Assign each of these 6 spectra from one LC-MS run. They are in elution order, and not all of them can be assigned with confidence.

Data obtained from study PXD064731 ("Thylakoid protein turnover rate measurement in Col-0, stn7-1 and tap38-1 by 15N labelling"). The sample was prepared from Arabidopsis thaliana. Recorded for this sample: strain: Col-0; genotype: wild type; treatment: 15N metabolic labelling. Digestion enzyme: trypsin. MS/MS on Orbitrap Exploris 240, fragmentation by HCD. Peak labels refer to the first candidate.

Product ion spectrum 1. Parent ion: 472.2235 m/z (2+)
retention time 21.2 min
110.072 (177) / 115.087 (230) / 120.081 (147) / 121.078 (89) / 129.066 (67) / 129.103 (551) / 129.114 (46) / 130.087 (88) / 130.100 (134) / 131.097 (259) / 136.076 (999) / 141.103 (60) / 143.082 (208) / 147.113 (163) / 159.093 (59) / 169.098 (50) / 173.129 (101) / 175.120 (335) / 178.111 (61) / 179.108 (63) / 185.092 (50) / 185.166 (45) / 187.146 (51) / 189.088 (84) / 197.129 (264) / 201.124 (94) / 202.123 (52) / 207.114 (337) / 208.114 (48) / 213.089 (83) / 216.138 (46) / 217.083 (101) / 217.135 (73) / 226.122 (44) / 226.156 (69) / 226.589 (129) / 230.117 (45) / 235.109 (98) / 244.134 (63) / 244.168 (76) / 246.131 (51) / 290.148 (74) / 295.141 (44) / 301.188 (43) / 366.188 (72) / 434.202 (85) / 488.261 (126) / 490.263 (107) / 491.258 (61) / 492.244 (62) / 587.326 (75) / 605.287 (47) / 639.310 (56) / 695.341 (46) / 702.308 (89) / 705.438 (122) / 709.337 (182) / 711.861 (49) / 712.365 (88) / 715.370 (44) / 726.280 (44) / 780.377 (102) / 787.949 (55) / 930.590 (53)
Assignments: 136.08: imm Y | 129.10: y(1)-H2O+ | 207.11: a(2)+ | 709.34: y(6)+ | 147.11: y(1)+ | 780.38: y(7)+ | 235.11: b(2)+ | 130.09: y(1)-NH3+
Peptide matches:
  YAMQTAMK (0.45)
  anything else (0.55)

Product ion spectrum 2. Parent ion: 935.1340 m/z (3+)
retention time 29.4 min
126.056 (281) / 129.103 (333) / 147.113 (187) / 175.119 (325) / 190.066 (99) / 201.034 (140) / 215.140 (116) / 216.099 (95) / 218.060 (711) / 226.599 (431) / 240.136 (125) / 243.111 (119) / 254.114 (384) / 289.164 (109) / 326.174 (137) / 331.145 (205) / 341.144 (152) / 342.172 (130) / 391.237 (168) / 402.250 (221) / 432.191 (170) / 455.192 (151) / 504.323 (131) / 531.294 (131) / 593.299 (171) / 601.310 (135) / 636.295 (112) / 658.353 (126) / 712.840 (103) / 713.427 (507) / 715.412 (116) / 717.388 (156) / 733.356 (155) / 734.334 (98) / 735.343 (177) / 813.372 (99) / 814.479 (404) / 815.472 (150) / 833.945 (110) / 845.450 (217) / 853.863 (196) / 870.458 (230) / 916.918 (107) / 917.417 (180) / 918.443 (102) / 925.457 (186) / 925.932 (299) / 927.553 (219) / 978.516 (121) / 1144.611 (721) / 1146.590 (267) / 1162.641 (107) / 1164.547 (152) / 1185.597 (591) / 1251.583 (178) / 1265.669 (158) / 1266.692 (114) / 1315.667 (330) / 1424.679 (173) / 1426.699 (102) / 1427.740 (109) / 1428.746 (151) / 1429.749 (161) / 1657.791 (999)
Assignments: no assignments
Peptide matches: unidentified

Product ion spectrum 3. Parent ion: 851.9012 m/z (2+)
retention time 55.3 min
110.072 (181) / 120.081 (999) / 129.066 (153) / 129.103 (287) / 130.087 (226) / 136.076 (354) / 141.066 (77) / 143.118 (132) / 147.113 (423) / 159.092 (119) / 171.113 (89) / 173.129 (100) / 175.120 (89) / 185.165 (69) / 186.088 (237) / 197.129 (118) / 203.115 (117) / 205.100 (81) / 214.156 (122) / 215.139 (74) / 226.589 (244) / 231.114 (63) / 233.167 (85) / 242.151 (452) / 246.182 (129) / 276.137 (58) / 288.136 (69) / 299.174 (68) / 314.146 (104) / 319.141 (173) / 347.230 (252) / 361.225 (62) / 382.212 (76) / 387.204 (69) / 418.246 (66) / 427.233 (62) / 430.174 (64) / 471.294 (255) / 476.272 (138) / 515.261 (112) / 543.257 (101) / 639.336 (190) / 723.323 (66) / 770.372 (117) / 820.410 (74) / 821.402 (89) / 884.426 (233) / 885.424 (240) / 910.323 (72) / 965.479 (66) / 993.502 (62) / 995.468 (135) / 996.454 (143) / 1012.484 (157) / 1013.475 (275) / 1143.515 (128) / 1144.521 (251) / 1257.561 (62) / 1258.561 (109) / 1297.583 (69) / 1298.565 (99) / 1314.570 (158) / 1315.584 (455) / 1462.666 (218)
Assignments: 120.08: imm F | 242.15: b(3)+ | 147.11: y(1)+ | 136.08: imm Y | 129.10: y(1)-H2O+ | 347.23: y(3)+ | 885.42: y(7)+ 13C | 884.43: y(7)+ | 130.09: y(1)-NH3+ | 639.34: y(5)+ | 319.14: internal FGN | 1314.57: y(11)+ | 1012.48: y(8)+ | 129.07: b(2)+ | 476.27: y(4)+ | 143.12: internal GI-CO | 246.18: y(2)+ | 1143.52: y(9)+ | 214.16: a(3)+ | 770.37: y(6)+ | 543.26: b(6)-NH3+ | 171.11: internal GI | 205.10: internal FG | 1257.56: y(10)+
Peptide matches:
  AGIFGNMQNMYETVK (0.99)
PTMs: none | Intensity explained: 53% | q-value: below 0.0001

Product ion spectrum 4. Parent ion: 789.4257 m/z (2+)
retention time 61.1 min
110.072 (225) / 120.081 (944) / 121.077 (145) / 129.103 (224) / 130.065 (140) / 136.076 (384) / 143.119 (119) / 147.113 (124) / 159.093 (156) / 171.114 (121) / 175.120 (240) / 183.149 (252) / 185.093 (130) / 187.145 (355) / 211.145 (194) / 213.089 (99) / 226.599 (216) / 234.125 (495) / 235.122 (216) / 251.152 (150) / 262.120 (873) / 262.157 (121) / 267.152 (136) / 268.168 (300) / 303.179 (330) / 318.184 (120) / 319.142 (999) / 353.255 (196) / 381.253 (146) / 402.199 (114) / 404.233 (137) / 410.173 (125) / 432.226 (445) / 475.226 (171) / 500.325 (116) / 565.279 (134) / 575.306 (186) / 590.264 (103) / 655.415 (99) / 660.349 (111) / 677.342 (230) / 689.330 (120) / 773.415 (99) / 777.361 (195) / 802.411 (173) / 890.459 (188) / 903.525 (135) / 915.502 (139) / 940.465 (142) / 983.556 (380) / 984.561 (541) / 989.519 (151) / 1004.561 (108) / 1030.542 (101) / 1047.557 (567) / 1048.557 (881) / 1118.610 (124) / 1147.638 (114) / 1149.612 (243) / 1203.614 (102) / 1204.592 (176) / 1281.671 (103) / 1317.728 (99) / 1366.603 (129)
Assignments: no assignments
Peptide matches: no confident match

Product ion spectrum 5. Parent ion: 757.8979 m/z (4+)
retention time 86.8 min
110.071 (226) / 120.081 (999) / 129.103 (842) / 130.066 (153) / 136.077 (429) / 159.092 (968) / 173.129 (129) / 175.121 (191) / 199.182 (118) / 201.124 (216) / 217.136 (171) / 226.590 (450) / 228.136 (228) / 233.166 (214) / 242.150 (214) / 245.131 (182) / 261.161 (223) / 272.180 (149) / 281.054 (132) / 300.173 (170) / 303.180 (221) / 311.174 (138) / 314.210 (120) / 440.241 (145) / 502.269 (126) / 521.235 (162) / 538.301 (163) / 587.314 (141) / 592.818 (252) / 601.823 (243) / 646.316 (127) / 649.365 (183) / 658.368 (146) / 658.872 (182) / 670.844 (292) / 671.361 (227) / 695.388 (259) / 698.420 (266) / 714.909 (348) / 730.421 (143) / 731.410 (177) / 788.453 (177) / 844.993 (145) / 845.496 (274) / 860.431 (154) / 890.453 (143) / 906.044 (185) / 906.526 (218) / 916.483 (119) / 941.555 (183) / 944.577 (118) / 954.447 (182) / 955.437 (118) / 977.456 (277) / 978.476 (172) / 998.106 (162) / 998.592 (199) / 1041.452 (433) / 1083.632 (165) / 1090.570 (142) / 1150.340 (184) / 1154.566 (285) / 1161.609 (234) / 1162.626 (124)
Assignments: 120.08: imm F | 159.09: imm W | 1041.45: y(9)+ | 136.08: imm Y | 714.91: b(13)++ | 1154.57: y(10)+ | 845.50: b(15)++ 13C | 592.82: b(11)-H2O++ | 601.82: b(11)++ | 110.07: imm H | 303.18: y(3)+ | 175.12: y(1)+ | 649.37: b(12)-H2O++ | 658.87: b(12)++ 13C | 954.45: y(8)+ | 788.45: b(14)++ | 521.24: y(9)++ | 658.37: b(12)++ | 844.99: b(15)++ | 440.24: y(4)+ | 587.31: y(5)+ | 314.21: internal LSI
Peptide matches:
  KVFSAHFGQLSIIFLWLSGM[Oxidation]YFHGAR (0.90)
PTMs: oxidation on M20 | Intensity explained: 43% | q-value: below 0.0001

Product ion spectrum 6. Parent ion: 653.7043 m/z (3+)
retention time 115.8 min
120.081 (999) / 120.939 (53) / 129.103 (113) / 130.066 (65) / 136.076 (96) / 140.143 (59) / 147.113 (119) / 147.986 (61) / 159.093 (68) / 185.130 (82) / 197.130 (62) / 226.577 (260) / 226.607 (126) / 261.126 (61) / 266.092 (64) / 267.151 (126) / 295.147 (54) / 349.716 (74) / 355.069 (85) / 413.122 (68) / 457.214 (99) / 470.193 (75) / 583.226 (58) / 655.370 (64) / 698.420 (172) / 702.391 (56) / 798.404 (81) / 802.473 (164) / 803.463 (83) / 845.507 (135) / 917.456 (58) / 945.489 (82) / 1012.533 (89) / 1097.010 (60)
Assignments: 120.08: imm F | 802.47: y(8)+ | 267.15: y(5)++ | 147.11: y(1)+ | 129.10: y(1)-H2O+ | 945.49: b(8)+ | 185.13: internal IA | 798.40: b(7)+ | 197.13: b(2)+
Peptide matches:
  VPIEIMDFVIGVLDSIAK (0.90)
PTMs: none | Intensity explained: 46% | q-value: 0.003